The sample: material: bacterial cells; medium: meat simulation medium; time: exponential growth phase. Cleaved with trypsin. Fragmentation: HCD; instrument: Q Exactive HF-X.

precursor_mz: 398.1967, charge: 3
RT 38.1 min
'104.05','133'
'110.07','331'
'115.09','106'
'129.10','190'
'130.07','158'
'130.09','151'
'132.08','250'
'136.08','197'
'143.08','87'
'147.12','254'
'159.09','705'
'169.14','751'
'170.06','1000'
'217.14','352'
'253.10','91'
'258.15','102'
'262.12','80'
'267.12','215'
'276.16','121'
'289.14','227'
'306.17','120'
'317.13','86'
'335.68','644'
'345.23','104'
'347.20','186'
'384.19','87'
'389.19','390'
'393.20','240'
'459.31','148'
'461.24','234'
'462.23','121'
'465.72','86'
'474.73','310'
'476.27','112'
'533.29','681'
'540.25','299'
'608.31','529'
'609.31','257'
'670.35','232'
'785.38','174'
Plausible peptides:
1. LMYDHGMIGR (secure, 99%)
Molecular formula: C51H81N15O14S2
Theoretical neutral mass: 1191.5529 Da
Error: +12.9 ppm
Explained intensity: 38%
Bonds covered: 7 of 9
Taxon: Brochothrix thermosphacta
Precursor neutral mass: 1191.568 Da
Assignments:
- 533.29: y5
- 335.68: y6++
- 217.14: a2
- 110.07: imm. H
- 474.73: y8++
- 540.25: y9++
- 393.20: y7++
- 670.35: y6
- 136.08: imm. Y
- 785.38: y7
- 104.05: imm. M
- 476.27: y4
- 345.23: y3
- 384.19: y7-H2O++
- 465.72: y8-H2O++